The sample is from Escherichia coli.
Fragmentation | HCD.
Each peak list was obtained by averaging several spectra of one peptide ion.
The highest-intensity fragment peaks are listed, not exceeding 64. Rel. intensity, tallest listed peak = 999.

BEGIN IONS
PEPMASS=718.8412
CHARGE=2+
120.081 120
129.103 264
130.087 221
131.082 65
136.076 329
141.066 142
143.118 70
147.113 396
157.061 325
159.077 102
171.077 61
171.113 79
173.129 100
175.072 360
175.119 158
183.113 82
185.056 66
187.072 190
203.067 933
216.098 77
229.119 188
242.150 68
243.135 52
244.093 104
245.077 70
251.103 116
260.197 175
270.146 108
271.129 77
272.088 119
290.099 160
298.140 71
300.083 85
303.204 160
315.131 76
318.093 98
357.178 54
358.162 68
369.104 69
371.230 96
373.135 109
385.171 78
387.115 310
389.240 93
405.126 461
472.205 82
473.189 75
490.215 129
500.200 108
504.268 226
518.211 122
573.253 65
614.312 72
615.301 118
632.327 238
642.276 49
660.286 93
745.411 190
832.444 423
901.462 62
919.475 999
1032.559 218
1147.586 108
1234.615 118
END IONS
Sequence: SDSDLSSIQDEIK
Chance of being right: 0.99
Modified residues: none | Formula: C58H97N15O27 | Theoretical neutral mass: 1435.6678 Da | Intensity explained: 73% | Backbone bonds with an ion: 11 of 12
Fragment assignments: {"147.11": "y1", "260.20": "y2", "389.24": "y3", "504.27": "y4", "632.33": "y5", "745.41": "y6", "832.44": "y7", "919.48": "y8", "1032.56": "y9", "1147.59": "y10", "1234.62": "y11", "203.07": "b2", "290.10": "b3", "405.13": "b4", "518.21": "b5", "129.10": "y1-H2O", "130.09": "y1-NH3", "371.23": "y3-H2O", "614.31": "y5-H2O", "615.30": "y5-NH3", "901.46": "y8-H2O", "185.06": "b2-H2O", "272.09": "b3-H2O", "387.12": "b4-H2O", "500.20": "b5-H2O", "175.07": "a2", "490.22": "a5", "216.10": "int(QD-CO)", "229.12": "int(DL)", "242.15": "int(IQ)", "243.14": "int(EI)", "244.09": "int(QD)", "245.08": "int(DE)", "300.08": "int(DSD-H2O)", "318.09": "int(DSD)", "357.18": "int(IQD)", "358.16": "int(DEI)", "373.14": "int(QDE)"}